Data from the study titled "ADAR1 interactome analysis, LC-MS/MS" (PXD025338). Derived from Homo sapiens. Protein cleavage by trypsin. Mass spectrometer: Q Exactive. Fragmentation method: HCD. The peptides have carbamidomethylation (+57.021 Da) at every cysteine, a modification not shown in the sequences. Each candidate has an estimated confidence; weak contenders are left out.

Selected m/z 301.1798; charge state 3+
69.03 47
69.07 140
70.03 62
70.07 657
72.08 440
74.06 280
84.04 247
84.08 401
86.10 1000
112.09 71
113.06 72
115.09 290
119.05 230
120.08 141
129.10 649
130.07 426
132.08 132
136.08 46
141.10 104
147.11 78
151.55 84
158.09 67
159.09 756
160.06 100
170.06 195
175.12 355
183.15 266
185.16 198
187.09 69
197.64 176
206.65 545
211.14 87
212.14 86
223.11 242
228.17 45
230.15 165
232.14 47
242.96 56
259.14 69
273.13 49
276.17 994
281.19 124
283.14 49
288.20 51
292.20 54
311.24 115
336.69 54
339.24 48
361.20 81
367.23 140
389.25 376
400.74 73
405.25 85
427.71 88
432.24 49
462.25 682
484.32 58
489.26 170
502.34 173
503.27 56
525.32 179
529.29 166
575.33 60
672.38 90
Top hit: TKPIWTR, probability 99%
Chemical formula: C42H68N12O10
Monoisotopic mass: 900.5181 Da
Error: -0.6 ppm
Matched intensity: 51%
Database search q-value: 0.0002
Measured neutral mass: 900.518 Da
Order not fixed by the main ion series: none
Identified fragments:
* 86.10 = immonium L/I
* 276.17 = y2
* 159.09 = immonium W
* 462.25 = y3
* 70.07 = immonium P
* 84.08 = immonium K-NH3
* 175.12 = y1
* 74.06 = a1
* 183.15 = internal PI-CO
* 223.11 = y3-NH3²⁺
* 525.32 = internal KPIW
* 230.15 = b2
* 672.38 = y5
* 211.14 = internal PI
* 212.14 = b2-H2O
* 400.74 = y6²⁺
* 112.09 = immonium R-NH3
* 259.14 = y2-NH3
* 158.09 = y1-NH3
* 575.33 = y4
* 336.69 = y5²⁺
* 339.24 = internal KPI